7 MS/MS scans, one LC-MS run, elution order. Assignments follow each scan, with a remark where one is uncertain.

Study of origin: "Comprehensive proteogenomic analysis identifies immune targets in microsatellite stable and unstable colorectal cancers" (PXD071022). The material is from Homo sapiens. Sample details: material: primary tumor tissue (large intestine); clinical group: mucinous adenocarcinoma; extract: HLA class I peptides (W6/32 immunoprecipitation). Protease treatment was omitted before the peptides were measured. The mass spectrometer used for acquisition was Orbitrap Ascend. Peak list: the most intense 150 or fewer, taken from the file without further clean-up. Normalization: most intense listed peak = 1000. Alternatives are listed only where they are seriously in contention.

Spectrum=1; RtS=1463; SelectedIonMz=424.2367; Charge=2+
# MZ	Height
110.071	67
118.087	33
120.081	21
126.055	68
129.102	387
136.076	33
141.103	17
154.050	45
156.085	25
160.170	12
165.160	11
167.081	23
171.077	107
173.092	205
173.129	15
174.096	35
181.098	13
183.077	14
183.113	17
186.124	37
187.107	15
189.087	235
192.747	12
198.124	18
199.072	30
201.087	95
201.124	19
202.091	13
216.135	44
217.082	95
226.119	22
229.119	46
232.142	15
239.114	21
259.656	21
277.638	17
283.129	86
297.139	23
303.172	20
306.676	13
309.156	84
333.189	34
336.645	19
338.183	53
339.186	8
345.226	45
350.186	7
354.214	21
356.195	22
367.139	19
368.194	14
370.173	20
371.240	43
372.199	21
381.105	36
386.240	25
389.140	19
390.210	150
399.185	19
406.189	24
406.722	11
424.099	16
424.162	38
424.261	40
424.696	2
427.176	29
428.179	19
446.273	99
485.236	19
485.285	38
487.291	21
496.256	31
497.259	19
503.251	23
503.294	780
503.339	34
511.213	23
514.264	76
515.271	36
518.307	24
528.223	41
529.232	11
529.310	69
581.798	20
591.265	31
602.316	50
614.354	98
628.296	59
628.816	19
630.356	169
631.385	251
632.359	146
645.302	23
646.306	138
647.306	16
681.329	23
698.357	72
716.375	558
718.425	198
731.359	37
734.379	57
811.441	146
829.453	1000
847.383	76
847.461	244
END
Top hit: ESKGTGRI
Est. probability: 98%
Other possibilities: none
Observed mass: 846.459 Da
Residues the ladder does not order: G6-R7
Peak annotations:
189.09: a2
199.07: b2-H2O
217.08: b2
345.23: y3
372.20: int GTGR
446.27: y4
485.24: b5-H2O
485.29: y5-H2O
503.25: b5
503.29: y5
614.35: y6-NH3
631.39: y6
698.36: b7-H2O
716.38: b7
718.43: y7
847.46: prec

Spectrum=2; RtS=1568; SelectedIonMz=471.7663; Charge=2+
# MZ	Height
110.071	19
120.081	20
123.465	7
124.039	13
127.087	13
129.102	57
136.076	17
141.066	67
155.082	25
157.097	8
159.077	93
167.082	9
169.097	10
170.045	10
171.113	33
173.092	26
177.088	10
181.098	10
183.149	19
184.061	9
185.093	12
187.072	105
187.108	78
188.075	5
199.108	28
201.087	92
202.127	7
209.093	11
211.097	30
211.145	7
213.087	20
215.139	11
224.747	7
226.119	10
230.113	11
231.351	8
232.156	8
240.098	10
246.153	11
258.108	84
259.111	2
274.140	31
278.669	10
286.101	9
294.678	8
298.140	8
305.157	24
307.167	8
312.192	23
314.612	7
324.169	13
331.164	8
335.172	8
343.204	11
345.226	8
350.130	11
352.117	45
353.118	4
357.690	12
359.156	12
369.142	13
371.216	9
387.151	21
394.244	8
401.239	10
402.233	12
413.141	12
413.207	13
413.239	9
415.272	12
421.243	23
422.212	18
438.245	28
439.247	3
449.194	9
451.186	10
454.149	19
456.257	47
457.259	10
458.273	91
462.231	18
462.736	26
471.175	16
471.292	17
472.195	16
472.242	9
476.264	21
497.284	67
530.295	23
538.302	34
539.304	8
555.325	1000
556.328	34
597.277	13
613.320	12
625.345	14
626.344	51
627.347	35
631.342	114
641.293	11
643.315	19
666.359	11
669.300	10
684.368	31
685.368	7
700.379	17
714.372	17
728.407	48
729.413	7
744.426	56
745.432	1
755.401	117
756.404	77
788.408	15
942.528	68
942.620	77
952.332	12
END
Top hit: TPITGAKPSA
Est. probability: 90%
Other possibilities: none
Observed mass: 941.518 Da
Residues the ladder does not order: G5-A6, S9-A10
Peak annotations:
159.08: y2-H2O
171.11: a2
177.09: y2
181.10: b2-H2O
199.11: b2
274.14: y3
307.17: y7-H2O^2
312.19: b3
402.23: y4
413.24: b4
421.24: y9^2
530.30: y6
631.34: y7
744.43: y8
745.43: y8+i
942.53: prec

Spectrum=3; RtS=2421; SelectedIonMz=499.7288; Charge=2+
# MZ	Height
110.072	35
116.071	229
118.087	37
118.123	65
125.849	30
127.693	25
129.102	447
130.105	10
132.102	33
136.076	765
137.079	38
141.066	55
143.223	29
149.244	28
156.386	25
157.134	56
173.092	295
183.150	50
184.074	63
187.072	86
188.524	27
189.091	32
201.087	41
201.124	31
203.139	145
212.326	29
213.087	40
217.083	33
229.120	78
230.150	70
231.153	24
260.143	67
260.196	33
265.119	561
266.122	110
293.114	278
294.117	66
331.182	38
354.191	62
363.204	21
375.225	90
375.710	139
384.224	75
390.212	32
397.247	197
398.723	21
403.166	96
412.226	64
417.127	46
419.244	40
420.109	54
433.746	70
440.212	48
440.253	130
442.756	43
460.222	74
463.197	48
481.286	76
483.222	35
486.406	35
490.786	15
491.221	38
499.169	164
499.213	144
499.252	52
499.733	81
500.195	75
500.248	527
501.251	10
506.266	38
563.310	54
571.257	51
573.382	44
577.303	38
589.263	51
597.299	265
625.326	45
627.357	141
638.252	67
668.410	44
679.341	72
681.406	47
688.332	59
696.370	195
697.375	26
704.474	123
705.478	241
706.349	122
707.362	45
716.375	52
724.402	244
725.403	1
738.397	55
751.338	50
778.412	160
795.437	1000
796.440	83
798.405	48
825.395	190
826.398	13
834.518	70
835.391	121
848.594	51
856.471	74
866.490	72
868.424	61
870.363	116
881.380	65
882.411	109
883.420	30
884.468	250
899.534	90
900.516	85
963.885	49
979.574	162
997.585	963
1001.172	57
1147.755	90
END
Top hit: YEEAMKEV
Est. probability: 98%
Other possibilities: none
Observed mass: 997.443 Da
Residues the ladder does not order: K6-E7
Peak annotations:
118.09: y1
136.08: Imm-Y
137.08: Imm-Y+i
229.12: y2-H2O
265.12: a2
266.12: a2+i
293.11: b2
294.12: b2+i
331.18: int AMK
375.23: y3
460.22: int EAMK
491.22: prec-NH3^2
499.73: prec^2
506.27: y4
577.30: y5
688.33: y6-H2O
706.35: y6
835.39: y7
881.38: b7

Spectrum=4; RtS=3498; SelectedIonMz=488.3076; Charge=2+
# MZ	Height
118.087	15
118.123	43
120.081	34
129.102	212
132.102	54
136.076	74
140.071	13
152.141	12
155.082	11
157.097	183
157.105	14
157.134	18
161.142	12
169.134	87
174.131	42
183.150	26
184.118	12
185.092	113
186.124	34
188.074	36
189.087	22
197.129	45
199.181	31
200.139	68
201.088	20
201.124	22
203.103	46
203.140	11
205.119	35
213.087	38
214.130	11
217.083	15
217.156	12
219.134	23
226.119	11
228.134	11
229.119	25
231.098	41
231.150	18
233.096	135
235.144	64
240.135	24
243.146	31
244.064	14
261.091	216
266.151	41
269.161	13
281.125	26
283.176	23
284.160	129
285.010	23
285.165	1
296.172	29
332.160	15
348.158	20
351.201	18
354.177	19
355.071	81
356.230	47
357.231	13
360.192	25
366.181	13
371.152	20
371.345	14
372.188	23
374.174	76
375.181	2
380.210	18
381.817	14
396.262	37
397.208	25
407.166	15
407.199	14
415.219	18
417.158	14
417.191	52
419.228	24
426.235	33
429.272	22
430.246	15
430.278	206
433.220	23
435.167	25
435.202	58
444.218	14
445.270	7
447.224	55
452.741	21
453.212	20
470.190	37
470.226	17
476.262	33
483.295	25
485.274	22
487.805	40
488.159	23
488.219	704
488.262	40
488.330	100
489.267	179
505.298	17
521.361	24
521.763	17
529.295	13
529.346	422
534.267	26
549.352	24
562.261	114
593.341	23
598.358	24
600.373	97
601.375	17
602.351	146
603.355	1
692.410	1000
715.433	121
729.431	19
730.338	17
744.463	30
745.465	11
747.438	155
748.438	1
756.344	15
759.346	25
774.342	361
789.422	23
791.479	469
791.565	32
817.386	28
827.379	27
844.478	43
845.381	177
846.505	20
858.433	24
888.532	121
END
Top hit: not identified
Observed mass: 974.601 Da
Several fragments fit a peptide of similar m/z: SPVYVGRVV (2+), giving y1 118.09, b2 185.09, y2 217.16, b3 284.16, y4 430.28, b4 447.22, y5 529.35, y6 692.41, y7 791.48, y8 888.53

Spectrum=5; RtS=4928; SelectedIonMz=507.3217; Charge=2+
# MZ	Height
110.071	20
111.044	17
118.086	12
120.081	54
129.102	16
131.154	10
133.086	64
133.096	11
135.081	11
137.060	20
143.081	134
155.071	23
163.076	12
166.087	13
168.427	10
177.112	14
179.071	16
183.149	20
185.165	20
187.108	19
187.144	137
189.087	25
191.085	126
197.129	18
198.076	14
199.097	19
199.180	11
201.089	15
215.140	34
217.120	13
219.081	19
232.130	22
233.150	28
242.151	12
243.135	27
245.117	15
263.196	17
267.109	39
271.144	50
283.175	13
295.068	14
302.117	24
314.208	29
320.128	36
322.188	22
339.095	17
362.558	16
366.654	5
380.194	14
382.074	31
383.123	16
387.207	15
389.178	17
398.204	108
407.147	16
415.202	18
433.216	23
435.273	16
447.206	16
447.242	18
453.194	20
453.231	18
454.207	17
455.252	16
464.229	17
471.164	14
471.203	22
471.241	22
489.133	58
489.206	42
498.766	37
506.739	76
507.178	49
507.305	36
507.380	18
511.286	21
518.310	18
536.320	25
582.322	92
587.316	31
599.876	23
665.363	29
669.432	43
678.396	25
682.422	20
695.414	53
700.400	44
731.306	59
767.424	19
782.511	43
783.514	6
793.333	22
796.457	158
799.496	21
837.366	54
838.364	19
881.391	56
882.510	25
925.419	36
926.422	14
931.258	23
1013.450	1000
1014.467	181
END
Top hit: ITVKLGGLNV
Est. probability: 65%
Other possibilities: none
Observed mass: 1012.629 Da
Peak annotations:
118.09: y1
187.14: a2
197.13: b2-H2O
215.14: b2
232.13: y2
314.21: b3
669.43: b7
782.51: b8
783.51: b8+i
799.50: y8
Probable co-eluting peptide: SMTLAIHEI (2+), giving b2 219.08, b3 320.13, y3 398.20, b4 433.22, y4 511.29, y5 582.32, y6 695.41, y7 796.46

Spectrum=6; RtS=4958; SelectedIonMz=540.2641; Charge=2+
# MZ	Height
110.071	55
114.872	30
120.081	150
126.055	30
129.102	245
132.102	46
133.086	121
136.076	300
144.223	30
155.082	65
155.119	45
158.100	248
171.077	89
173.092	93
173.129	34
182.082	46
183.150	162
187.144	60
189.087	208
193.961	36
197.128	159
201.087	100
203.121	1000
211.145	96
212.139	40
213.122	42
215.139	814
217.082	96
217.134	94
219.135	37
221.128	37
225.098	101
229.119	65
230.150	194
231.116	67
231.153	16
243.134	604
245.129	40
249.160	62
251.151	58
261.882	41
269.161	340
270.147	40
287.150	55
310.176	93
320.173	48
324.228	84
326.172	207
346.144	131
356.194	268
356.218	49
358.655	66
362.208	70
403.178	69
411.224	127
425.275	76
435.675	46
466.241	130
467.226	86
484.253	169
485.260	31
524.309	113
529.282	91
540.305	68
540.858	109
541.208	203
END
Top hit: not identified
Observed mass: 1078.514 Da

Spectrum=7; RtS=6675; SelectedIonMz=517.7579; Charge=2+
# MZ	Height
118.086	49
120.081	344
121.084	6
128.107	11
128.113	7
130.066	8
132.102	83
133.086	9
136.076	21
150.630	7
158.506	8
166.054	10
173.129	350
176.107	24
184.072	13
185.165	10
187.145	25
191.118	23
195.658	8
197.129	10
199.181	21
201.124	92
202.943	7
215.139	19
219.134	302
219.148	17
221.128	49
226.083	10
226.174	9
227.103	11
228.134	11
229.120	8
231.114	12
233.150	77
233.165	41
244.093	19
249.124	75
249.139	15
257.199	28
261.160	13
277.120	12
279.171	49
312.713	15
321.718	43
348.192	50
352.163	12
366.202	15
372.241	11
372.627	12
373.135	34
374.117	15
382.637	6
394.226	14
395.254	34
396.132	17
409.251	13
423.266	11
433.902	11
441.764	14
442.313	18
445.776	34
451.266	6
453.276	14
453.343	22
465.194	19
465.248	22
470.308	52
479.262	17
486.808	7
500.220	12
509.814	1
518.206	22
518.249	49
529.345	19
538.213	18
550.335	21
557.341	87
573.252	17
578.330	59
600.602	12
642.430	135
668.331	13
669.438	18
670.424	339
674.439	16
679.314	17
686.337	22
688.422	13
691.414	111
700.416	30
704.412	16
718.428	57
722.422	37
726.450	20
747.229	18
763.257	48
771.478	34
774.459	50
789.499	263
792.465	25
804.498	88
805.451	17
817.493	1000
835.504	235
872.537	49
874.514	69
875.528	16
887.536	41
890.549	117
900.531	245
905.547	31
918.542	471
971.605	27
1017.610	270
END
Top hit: unknown
Observed mass: 1033.501 Da
Several fragments fit a peptide of similar m/z: SLLRSIFTV (2+), giving y1 118.09, b2 201.12, y2 219.13, y3 366.20, b4 470.31, b5 557.34, b6 670.42, y6 722.42, b7 817.49, y7 835.50, b8 918.54